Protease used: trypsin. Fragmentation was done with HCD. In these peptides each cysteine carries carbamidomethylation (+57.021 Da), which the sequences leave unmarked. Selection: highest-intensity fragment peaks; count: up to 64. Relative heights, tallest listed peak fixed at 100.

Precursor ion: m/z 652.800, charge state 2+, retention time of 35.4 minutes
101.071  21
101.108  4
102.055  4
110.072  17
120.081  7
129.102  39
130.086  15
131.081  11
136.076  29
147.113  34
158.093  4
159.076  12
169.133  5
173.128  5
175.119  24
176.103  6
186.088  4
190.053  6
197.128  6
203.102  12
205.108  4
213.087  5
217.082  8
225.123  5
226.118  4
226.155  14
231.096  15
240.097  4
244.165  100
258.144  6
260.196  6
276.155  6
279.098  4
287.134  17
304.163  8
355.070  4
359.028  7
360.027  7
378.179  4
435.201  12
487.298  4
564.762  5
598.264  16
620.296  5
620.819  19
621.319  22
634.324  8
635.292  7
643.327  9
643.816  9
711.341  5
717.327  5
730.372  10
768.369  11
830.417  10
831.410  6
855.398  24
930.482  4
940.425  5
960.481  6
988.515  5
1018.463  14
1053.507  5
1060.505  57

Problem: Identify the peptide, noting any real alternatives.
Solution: TGQYSGIYGCAK (firm)

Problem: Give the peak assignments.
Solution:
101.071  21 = Imm-Q
101.108  4 = Imm-K
102.055  4 = ?
110.072  17 = ?
120.081  7 = ?
129.102  39 = y1-H2O
130.086  15 = y1-NH3
131.081  11 = a2
136.076  29 = Imm-Y
147.113  34 = y1
158.093  4 = ?
159.076  12 = b2
169.133  5 = ?
173.128  5 = ?
175.119  24 = ?
176.103  6 = ?
186.088  4 = ?
190.053  6 = ?
197.128  6 = ?
203.102  12 = ?
205.108  4 = ?
213.087  5 = ?
217.082  8 = ?
225.123  5 = ?
226.118  4 = ?
226.155  14 = ?
231.096  15 = ?
240.097  4 = ?
244.165  100 = ?
258.144  6 = internal-SGI
260.196  6 = ?
276.155  6 = ?
279.098  4 = ?
287.134  17 = b3
304.163  8 = ?
355.070  4 = ?
359.028  7 = ?
360.027  7 = ?
378.179  4 = y3
435.201  12 = y4
487.298  4 = ?
564.762  5 = y10-H2O²⁺
598.264  16 = y5
620.296  5 = ?
620.819  19 = ?
621.319  22 = ?
634.324  8 = ?
635.292  7 = ?
643.327  9 = ?
643.816  9 = ?
711.341  5 = y6
717.327  5 = ?
730.372  10 = ?
768.369  11 = y7
830.417  10 = ?
831.410  6 = ?
855.398  24 = y8
930.482  4 = ?
940.425  5 = ?
960.481  6 = ?
988.515  5 = ?
1018.463  14 = y9
1053.507  5 = ?
1060.505  57 = ?

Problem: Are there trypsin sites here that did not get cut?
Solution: None were missed.

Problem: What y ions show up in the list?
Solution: y1, y3, y4, y5, y6, y7, y8 and y9.

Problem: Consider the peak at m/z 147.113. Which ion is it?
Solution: m/z 147.113 is y1: the last residue (K), charge 1+.

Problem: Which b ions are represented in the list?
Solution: b2 and b3.